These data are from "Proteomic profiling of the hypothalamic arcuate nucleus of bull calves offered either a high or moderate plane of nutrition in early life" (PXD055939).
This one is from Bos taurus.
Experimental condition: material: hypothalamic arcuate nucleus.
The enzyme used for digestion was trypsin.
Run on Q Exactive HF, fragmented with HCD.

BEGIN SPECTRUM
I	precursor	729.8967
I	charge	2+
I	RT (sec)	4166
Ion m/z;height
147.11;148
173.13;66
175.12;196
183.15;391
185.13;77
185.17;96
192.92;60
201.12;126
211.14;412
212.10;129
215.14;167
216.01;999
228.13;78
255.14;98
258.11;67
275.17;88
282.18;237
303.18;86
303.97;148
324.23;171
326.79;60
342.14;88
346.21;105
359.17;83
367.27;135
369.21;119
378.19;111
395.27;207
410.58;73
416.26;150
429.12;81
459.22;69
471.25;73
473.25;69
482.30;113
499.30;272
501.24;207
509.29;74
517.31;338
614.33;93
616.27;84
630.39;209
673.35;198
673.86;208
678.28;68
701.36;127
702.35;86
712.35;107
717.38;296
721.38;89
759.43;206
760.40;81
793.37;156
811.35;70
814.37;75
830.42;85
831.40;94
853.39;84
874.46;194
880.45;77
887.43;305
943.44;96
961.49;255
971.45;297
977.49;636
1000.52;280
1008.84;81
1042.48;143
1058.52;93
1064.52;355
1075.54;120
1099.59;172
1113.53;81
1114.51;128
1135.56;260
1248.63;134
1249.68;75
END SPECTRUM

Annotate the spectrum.
977.49 = y9, 211.14 = b2, 183.15 = a2, 1064.52 = y10, 717.38 = y7, 1135.56 = y11, 282.18 = int. PLA, 673.86 = y13(2+) isotope, 395.27 = b4, 673.35 = y13(2+), 324.23 = b3, 147.11 = y1, 367.27 = a4, 1248.63 = y12, 369.21 = int. PLAS, 482.30 = b5, 378.19 = y4, 721.38 = precursor-NH3(2+), 880.45 = y8

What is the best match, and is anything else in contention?
LPLASPYPLEGSSK
Confidence: near certain, 99%